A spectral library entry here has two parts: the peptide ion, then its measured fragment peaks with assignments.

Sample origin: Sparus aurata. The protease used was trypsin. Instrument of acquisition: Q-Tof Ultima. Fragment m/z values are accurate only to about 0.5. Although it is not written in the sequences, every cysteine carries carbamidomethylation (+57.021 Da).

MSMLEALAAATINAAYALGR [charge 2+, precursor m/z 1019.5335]
201.1 34 b_2-H2O
229.1 54
314.2 38
319.1 27
327.2 24 y_3-H2O
332.1 34 b_3-H2O
342.2 42
350.1 31 b_3
352.2 23
357.2 27
369.2 28
374.2 25
385.2 32
399.2 26 y_4-NH3
401.2 27
403.2 24
410.2 23
416.3 42 y_4
443.2 38
445.2 30 b_4-H2O
453.3 31
461.2 26
463.2 24 b_4
469.2 23
471.2 35
489.2 31
491.2 25
497.2 28
499.2 33
514.2 52
517.3 28
532.3 30
542.3 33
552.3 30
557.3 29
569.3 31
579.3 44 y_5
587.3 35
601.3 32
618.3 34
627.3 26
628.3 29
645.3 53 b_6-H2O
650.4 31 y_6
652.4 35
656.3 34
662.3 36
663.2 26
698.4 36
721.4 23 y_7
757.4 30
758.4 33 b_7-H2O
835.4 50 y_8
836.5 30 y_8 M+1
918.5 57 b_9
948.5 47 y_9
1049.6 68 y_10
1120.6 100 y_11
1121.6 29 y_11 M+1
1191.7 93 y_12
1192.7 47 y_12 M+1
1262.7 96 y_13
1263.7 41 y_13 M+1
1446.8 70 y_15
Certainty: 99%

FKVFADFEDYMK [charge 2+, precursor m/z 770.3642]
129.1 5 y_1-H2O
204.1 5
228.1 5
231.2 5
256.2 11
261.2 21 y_2-NH3
276.2 25 b_2
278.2 5 y_2
328.2 6
334.1 4
341.2 4
356.2 10
357.2 7
375.2 23 b_3
392.2 5
403.2 5
412.3 5
441.3 14 y_3
442.2 5 y_3 M+1
447.2 31
469.3 15
507.2 4
512.4 4
513.3 5
522.3 5 b_4
524.3 4
540.4 10
556.3 11 y_4
560.3 15
578.2 4
609.3 4
610.3 3
626.3 11
653.4 9
685.3 6 y_5
708.4 3 b_6
725.3 4
741.3 5
773.4 9
795.4 3
798.4 8
824.4 5
832.4 14 y_6
882.5 7
888.5 19
911.5 9
947.4 12 y_7
980.5 5
981.6 12
1001.6 13
1018.4 19 y_8
1072.6 28
1094.7 14
1097.6 10
1165.5 39 y_9
1185.7 12
1264.6 35 y_10
1280.8 5
1392.7 4 y_11
1412.8 8
1522.9 4
1523.9 4
1539.8 12
1540.9 100
Certainty: 99%

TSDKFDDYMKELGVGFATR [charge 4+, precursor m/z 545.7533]
129.1 6
175.1 14 y_1
177.1 10
205.1 13
215.1 10
225.1 7
226.1 14
240.1 7
241.1 6
244.1 16
258.2 6 y_2-H2O
259.1 19 y_2-NH3
268.1 9
276.2 26 y_2 or a_3
286.1 7 b_3-H2O
294.2 14
297.2 8
312.2 8
313.2 7
315.2 11
328.2 9
329.2 9 y_3-H2O
330.2 13 y_3-NH3
343.2 11
347.2 85 y_3
357.2 9
378.1 16
381.2 26
391.2 8
394.1 10
397.2 6
410.2 8
428.3 11
432.2 8 b_4
443.2 12
460.2 7
485.3 6
494.3 41 y_4
506.2 10
513.2 8
516.3 7
534.3 9 y_5-NH3
541.2 6
543.3 6 b_9-H2O²⁺
551.3 100 y_5
561.3 11 b_5-H2O
571.3 16
579.3 11 b_5
593.4 8
656.4 8
672.3 6
684.4 24
694.3 11 b_6
707.4 15 y_7
708.4 9 y_7 M+1
764.3 6
809.3 12 b_7
819.4 8
820.5 9 y_8
911.4 7
949.5 8 y_9
972.4 7 b_8
1103.5 6 b_9
1120.5 5
Certainty: 99%